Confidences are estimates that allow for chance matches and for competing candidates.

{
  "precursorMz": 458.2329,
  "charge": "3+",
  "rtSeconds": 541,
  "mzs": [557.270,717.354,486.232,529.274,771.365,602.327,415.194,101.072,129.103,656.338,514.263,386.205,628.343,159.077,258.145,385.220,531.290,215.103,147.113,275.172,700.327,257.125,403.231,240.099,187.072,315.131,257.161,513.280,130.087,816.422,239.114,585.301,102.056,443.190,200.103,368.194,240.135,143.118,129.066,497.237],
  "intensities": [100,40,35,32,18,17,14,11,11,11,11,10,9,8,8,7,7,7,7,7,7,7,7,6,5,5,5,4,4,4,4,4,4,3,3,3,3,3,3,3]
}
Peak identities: immonium Q 101.072; immonium E 102.056; y1-H2O 129.103; y1-NH3 130.087; y1 147.113; int DA-CO 159.077; int DA 187.072; int AQ 200.103; int VD 215.103; int QQ 257.125; y2-H2O 257.161; y2-NH3 258.145; y2 275.172; int DAQ 315.131; y3-H2O 385.220; y3-NH3 386.205; y3 403.231; b3 415.194; int DAQQ 443.190; b4 486.232; y4-H2O 513.280; y4-NH3 514.263; a5 529.274; y4 531.290; b5 557.270; y5-NH3 585.301; y5 602.327; a6 628.343; b6 656.338; y6-NH3 700.327; y6 717.354; b7 771.365; y7 816.422
Best candidate: REEAAVDAQQQK (confident)
Chemical formula: C55H93N19O22
Theoretical neutral mass: 1371.6743 Da
Error: +1.9 ppm
Bond coverage: 9 of 11
From protein: Plectin (PLEC, Q15149)
Position in protein: 1541-1552
Precursor neutral mass: 1371.677 Da
Order not shown by the fragments: R1-E3

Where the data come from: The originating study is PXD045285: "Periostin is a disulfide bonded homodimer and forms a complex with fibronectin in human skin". The sample was obtained from Homo sapiens. Conditions of this sample: material: skin; fraction: upper gel band. enzyme=trypsin. The instrument in this experiment was Orbitrap Eclipse; ions were fragmented by HCD.